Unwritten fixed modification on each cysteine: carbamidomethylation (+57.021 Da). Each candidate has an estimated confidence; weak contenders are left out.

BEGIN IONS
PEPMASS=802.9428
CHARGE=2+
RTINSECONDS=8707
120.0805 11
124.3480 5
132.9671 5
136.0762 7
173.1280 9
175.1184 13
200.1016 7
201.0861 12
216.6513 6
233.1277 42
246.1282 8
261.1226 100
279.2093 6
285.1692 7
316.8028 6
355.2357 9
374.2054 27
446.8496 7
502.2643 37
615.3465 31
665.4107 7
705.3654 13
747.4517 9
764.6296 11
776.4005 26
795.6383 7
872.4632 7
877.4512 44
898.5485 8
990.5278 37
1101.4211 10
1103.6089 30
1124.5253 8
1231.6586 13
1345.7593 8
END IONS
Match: [+26.0157]-YAIQLITAASLVCR
Est. probability: 85%
Other candidates: -
Mods: an acetaldehyde adduct on the N-terminus
Error: -2.8 ppm
Matched intensity: 71%
Bonds covered: 8 of 13
Measured neutral mass: 1603.871 Da
Order not fixed by the main ion series: Y1-A2, A9-C13
Annotated peaks:
261.1226 b2
877.4512 y8
233.1277 a2
990.5278 y9
502.2643 b4
615.3465 b5
1103.6089 y10
374.2054 b3
776.4005 y7
705.3654 y6
1231.6586 y11
175.1184 y1
136.0762 imm Y

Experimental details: The specimen is from Mus musculus. Experimental condition: strain: E14 embryonic stem cells; material: nuclear extract; genotype: endogenous N-terminal FLAG-HA-tagged Kat6b; treatment: FLAG affinity purification, bait KAT6B; extract: anti-FLAG pull-down eluate, in-gel trypsin digest. Proteins were digested with trypsin. Instrument and fragmentation method: Orbitrap Fusion Lumos, HCD.